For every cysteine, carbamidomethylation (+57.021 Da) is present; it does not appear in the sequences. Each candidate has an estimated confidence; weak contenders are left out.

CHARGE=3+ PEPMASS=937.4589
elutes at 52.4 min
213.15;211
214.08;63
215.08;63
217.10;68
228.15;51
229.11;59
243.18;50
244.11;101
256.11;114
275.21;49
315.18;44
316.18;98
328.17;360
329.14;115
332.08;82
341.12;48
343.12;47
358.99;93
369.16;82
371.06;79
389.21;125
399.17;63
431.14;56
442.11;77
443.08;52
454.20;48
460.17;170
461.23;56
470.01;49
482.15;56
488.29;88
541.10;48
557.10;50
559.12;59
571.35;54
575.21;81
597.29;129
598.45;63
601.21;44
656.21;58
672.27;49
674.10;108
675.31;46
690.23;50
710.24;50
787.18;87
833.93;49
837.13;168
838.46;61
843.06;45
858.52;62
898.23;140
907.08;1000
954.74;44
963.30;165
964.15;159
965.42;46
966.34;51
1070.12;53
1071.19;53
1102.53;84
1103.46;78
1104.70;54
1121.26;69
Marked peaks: 228.15 (b2+) | 328.17 (b6++) | 1121.26 (b21++) | 244.11 (y2-H2O+) | 965.42 (b9-H2O+)
Interpretation: VQTNVLNDVIMDAVAM[+15.9949]NPTPTHNGSR 0.65; or VQTNVLNDVIM[+15.9949]DAVAMNPTPTHNGSR 0.25
Positional isomers that this scan does not fully resolve.
Species: Bacillus subtilis

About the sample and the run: The specimen is from Bacillus subtilis subsp. subtilis NCIB 3610 = ATCC 6051 = DSM 10. Time-resolved study of metabolic remodeling during pellicle biofilm development in Bacillus subtilis, combining metabolomics, transcriptomics and proteomics. Biofilm cells were sampled at time points from 8 to 32 hours of growth; these runs are proteomic analyses of late biofilm time points. Sample conditions: strain: NCIB 3610; material: pellicle biofilm cells; time: 32 h. Digested with trypsin. These are HCD spectra. Fragment tolerance: 0.5 m/z.